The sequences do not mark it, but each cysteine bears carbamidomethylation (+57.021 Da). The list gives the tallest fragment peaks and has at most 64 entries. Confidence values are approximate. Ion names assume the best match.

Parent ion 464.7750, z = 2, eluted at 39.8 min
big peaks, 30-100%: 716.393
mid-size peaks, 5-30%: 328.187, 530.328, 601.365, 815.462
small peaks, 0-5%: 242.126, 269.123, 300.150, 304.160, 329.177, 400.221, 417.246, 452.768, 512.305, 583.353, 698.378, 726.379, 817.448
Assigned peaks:
y2 304.160
y3 417.246
y4 530.328
y5 601.365
y6 716.393
y7 815.462
b3 328.187
b5 512.305
y3-NH3 400.221
y5-H2O 583.353
y6-H2O 698.378
Peptide call: LVDALLER (near certain, 99%)
Elemental formula: C41H73N11O13
Calculated mass: 927.5389 Da
Matched intensity: 93%
Protein match: Acetylornithine aminotransferase 1 (argD1, Q9AAL3)
Protein positions: 304-311
Organism: Caulobacter vibrioides
Precursor neutral mass: 927.535 Da
Residues whose order the peaks leave open: E7-R8

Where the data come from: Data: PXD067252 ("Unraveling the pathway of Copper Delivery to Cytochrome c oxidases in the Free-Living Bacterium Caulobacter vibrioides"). The sample material stems from Caulobacter vibrioides NA1000. Sample details: strain: NA1000; material: whole cells. The peptides come from proteins digested with trypsin. Instrument used: timsTOF Pro.